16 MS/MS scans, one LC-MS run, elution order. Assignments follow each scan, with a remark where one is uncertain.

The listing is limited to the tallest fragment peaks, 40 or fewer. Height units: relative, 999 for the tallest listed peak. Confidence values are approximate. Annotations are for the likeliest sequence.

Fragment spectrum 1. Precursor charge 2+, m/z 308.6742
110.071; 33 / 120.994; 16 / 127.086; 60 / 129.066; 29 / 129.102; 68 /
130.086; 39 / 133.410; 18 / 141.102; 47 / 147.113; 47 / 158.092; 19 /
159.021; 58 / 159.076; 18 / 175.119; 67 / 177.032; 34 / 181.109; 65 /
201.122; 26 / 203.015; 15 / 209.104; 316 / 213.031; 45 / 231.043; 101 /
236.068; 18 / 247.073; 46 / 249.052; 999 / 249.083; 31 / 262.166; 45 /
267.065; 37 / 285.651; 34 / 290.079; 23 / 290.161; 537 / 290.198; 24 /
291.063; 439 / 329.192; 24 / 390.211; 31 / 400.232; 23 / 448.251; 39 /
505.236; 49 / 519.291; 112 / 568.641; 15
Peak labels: nothing assigned
Possible peptides: not identified

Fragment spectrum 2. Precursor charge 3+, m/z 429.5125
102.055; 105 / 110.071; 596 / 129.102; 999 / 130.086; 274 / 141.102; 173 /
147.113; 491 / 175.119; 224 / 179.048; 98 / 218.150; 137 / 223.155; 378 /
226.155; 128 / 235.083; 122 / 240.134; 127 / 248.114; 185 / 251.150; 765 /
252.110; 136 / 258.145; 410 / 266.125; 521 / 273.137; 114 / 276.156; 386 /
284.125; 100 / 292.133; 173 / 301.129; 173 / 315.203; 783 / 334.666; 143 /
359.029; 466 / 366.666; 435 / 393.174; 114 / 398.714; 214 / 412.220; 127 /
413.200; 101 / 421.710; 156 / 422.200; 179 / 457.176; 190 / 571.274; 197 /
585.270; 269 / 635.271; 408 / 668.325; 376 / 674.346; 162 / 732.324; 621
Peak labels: 147.113 (y1+ +K); 252.110 (b2+ +NH); 129.102 (y1-H2O+); 130.086 (y1-NH3+); 258.145 (y2-NH3+); 235.083 (b2-NH3+); 102.055 (immonium E); 110.071 (immonium H)
Possible peptides: {"NHMHEEM[Oxidation]SQK": "40%", "NHM[Oxidation]HEEMSQK": "20%", "something unlisted": "40%"}

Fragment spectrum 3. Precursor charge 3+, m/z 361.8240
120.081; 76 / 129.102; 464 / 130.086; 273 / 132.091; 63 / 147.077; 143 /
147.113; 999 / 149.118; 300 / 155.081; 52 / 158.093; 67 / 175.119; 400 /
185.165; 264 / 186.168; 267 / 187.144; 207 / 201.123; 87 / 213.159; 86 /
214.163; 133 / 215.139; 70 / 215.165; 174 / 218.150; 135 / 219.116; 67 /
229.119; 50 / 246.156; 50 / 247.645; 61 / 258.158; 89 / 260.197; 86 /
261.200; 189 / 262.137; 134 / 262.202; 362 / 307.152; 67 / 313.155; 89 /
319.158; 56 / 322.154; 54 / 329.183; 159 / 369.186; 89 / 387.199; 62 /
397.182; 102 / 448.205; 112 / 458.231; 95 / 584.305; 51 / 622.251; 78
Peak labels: 175.119 (y1+ +R); 322.154 (y2+ +M[Oxidation]); 158.093 (y1-NH3+); 397.182 (b3-H2O+); 258.158 (a2+); 387.199 (a3+)
Possible peptides: {"EREM[Oxidation]AEM[Oxidation]R": "90%"}
Intensity explained: 12%; Bonds covered: 2 of 7; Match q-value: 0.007; Residues the ladder does not order: E1-E6

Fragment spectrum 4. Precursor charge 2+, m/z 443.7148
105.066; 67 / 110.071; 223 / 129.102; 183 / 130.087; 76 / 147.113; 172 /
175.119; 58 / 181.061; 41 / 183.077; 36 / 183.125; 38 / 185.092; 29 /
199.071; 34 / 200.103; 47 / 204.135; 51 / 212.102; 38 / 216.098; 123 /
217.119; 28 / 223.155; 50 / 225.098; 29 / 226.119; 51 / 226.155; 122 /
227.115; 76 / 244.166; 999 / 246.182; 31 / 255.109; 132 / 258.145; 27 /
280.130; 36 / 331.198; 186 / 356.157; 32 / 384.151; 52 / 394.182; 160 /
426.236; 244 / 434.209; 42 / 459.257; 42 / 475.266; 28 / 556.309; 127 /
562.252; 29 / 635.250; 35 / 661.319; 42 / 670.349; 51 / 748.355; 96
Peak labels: nothing assigned
Possible peptides: unidentified

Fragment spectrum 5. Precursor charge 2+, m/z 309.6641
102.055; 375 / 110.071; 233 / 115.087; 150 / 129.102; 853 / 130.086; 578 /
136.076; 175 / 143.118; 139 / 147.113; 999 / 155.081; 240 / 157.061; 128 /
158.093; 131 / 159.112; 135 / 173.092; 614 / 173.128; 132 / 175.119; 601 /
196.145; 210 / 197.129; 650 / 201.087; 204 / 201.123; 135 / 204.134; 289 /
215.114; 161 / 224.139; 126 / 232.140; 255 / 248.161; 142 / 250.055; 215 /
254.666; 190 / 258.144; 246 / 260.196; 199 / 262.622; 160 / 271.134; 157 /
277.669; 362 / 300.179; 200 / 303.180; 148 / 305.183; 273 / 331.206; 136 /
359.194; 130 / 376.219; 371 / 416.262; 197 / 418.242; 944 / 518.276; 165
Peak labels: nothing assigned
Possible peptides: no reliable match

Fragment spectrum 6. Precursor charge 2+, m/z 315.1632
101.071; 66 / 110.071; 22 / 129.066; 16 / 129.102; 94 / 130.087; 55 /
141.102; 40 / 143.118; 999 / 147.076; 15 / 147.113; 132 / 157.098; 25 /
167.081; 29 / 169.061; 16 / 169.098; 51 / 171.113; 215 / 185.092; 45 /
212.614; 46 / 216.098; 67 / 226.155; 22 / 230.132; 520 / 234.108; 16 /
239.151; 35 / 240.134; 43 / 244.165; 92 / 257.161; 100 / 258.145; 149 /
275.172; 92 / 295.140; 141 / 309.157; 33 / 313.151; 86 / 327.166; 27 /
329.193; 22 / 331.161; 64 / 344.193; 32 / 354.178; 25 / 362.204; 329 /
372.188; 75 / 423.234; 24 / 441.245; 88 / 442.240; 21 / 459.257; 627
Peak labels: nothing assigned
Possible peptides: unknown

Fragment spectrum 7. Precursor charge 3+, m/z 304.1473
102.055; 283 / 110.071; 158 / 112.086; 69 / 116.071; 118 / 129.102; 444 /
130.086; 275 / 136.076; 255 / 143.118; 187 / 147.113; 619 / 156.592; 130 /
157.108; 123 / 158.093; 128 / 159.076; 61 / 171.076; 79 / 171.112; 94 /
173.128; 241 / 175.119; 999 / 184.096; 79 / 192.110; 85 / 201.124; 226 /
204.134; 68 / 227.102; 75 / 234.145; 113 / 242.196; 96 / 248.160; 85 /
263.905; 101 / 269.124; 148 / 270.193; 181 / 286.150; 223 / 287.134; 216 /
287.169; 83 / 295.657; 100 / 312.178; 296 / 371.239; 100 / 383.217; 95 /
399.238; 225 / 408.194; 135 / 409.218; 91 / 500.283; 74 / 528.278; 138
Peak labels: nothing assigned
Possible peptides: no reliable match

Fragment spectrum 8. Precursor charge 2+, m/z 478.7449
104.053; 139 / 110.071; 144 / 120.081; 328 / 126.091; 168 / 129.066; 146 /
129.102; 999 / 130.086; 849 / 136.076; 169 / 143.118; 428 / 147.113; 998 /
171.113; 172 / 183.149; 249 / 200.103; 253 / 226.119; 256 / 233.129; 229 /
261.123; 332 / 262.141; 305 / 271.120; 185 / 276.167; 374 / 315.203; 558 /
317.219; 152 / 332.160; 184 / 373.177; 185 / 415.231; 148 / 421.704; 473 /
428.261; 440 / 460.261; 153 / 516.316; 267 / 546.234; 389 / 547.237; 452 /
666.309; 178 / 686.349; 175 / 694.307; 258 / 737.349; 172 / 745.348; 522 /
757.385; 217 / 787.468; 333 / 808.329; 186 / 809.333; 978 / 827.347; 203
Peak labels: 428.261 (y4+); 686.349 (y6+ +EE); 757.385 (y7+ +A); 129.066 (b2+ +AG); 200.103 (b3+ +A)
Possible peptides: {"AGAAEEPGVR": "70%", "something unlisted": "30%"}

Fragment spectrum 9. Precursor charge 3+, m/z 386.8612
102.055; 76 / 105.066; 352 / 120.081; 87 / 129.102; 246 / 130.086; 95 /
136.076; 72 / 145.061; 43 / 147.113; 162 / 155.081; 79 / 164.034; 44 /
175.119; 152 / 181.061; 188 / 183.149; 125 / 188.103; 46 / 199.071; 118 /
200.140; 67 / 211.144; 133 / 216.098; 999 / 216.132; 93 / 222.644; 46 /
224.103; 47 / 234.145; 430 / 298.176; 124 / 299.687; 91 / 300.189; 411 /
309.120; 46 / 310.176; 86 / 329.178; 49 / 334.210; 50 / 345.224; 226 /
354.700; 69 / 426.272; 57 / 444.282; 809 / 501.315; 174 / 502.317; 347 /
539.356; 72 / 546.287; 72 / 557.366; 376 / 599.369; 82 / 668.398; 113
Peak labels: 147.113 (y1+ +K); 310.176 (y2+ +Y); 129.102 (y1-H2O+); 130.086 (y1-NH3+); 211.144 (b2-NH3+); 102.055 (immonium E); 120.081 (immonium F); 136.076 (immonium Y)
Possible peptides: {"KVTEEDFYK": "90%"}
Intensity explained: 14%; Bonds covered: 2 of 8; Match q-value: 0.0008; Residues the ladder does not order: K1-F7

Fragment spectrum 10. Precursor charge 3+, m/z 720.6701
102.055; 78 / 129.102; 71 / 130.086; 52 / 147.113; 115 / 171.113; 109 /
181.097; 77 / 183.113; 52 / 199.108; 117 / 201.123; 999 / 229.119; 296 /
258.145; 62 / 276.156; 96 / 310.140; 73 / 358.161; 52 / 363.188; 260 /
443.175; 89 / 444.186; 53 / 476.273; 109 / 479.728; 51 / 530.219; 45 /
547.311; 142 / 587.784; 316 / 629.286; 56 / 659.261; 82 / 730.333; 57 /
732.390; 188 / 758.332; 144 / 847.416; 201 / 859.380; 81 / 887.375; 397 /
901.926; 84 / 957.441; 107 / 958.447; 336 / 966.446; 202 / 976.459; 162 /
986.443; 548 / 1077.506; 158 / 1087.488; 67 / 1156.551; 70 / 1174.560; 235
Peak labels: 147.113 (y1+ +K); 276.156 (y2+ +E); 363.188 (y3+ +S); 1077.506 (y9+); 1174.560 (y10+ +P); 587.784 (y10++); 966.446 (y16++); 229.119 (b2+ +LD); 986.443 (b8+); 129.102 (y1-H2O+); 130.086 (y1-NH3+); 258.145 (y2-H2O+); 1156.551 (y10-H2O+); 957.441 (y16-H2O++); 201.123 (a2+); 958.447 (a8+); 102.055 (immonium E)
Possible peptides: {"LDHSM[Oxidation]C[Carbamidomethyl]IIPWPVTC[Carbamidomethyl]ASEK": "90%"}
Intensity explained: 62%; Bonds covered: 6 of 17; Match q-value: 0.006; Residues the ladder does not order: L1-D2, H3-I8, W10-A15

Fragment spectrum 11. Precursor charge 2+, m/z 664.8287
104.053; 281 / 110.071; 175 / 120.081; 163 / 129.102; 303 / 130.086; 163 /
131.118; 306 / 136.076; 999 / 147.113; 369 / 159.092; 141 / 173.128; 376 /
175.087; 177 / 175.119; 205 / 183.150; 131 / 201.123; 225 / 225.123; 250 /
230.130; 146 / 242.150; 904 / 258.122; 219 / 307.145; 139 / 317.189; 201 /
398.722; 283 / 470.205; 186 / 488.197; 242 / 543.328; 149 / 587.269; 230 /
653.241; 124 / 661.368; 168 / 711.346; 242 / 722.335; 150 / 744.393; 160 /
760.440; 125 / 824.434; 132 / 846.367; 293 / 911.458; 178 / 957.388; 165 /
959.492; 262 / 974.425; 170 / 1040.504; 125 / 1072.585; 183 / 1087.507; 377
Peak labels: nothing assigned
Possible peptides: unknown

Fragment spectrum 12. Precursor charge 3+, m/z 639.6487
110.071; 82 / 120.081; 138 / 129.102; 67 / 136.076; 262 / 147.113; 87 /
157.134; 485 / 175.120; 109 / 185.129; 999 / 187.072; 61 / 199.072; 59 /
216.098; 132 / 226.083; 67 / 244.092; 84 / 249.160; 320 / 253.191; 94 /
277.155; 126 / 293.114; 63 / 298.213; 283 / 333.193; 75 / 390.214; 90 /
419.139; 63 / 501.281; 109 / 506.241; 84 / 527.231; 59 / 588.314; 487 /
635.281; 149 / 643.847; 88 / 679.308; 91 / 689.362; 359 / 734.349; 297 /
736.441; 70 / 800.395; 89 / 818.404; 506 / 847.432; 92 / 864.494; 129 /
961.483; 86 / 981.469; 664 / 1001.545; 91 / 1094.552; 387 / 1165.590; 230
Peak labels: nothing assigned
Possible peptides: no confident match
Several fragments fit a peptide of similar m/z: EGMNIVEAMER (2+), giving 175.120 (y1+); 187.072 (b2+); 506.241 (y4+); 635.281 (y5+); 734.349 (y6+); 847.432 (y7+); 961.483 (y8+)

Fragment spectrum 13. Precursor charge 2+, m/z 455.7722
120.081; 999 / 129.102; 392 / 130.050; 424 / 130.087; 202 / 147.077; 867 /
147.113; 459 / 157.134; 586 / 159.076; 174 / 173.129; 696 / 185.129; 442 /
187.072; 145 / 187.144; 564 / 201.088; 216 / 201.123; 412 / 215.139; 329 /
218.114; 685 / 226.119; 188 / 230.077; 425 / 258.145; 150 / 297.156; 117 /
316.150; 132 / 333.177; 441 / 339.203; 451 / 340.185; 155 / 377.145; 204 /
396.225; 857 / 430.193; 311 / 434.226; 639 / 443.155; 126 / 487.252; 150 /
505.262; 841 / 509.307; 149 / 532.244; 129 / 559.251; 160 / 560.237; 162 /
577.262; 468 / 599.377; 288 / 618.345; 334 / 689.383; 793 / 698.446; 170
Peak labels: nothing assigned
Possible peptides: none found
Several fragments fit a peptide of similar m/z: TVDNFVALATGEK (3+), giving 147.113 (y1+); 201.123 (b2+); 316.150 (b3+); 333.177 (y3+); 430.193 (b4+); 434.226 (y4+); 505.262 (y5+); 577.262 (b5+); 618.345 (y6+); 689.383 (y7+)

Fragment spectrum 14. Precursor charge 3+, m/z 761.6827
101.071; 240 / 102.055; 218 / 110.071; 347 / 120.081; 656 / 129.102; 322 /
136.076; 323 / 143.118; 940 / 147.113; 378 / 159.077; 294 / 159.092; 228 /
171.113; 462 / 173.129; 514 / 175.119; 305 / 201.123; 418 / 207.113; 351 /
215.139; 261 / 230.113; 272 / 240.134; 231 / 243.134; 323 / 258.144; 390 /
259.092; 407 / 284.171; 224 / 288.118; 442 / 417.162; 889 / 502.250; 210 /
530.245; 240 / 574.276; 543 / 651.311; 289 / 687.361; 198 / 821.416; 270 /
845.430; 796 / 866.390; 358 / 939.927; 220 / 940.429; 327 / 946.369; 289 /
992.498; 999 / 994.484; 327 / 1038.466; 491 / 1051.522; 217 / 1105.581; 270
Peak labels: 147.113 (y1+ +K); 651.311 (y5+); 821.416 (y7+ +GI); 1038.466 (y9+ +GC[Carbamidomethyl]); 946.369 (b8+); 129.102 (y1-H2O+); 258.144 (y2-H2O+); 102.055 (immonium E); 120.081 (immonium F)
Possible peptides: {"VPDSC[Carbamidomethyl]C[Carbamidomethyl]INVTVGC[Carbamidomethyl]GINFNEK": "85%", "something unlisted": "15%"}
Intensity explained: 21%; Bonds covered: 5 of 19; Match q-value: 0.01; Residues the ladder does not order: V1-N8, V9-V11, G12-C13, G14-I15, N16-E19

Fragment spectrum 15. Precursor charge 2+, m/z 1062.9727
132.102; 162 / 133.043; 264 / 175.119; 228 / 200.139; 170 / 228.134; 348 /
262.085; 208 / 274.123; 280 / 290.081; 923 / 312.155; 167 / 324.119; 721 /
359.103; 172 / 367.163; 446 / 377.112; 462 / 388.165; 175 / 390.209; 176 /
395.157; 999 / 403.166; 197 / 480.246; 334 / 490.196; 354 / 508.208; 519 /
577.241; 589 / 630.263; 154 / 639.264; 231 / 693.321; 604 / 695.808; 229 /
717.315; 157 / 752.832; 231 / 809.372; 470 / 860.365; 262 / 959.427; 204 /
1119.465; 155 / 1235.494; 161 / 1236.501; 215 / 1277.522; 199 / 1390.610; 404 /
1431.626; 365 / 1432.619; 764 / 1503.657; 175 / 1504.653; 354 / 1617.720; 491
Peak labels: nothing assigned
Possible peptides: no reliable match

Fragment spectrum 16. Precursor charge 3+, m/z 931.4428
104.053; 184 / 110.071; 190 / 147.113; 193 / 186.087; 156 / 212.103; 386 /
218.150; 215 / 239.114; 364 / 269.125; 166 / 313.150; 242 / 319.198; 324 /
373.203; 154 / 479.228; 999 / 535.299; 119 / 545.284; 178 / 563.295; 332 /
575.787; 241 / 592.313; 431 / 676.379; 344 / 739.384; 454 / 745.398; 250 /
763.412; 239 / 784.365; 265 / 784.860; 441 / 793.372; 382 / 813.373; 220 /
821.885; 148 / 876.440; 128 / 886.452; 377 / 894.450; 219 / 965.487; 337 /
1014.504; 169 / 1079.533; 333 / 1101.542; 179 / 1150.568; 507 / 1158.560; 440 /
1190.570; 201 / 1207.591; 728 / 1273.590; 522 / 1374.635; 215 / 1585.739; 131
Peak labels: nothing assigned
Possible peptides: no reliable match

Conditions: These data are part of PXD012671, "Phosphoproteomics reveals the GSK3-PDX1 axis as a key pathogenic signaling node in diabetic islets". The study covers Homo sapiens and Mus musculus. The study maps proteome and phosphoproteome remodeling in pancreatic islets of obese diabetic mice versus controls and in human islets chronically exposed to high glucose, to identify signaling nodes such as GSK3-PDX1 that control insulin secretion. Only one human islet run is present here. Conditions of this sample: material: pancreatic islets. Enzyme used for proteolysis: trypsin. Tandem mass spectra were obtained on Q Exactive by means of HCD fragmentation.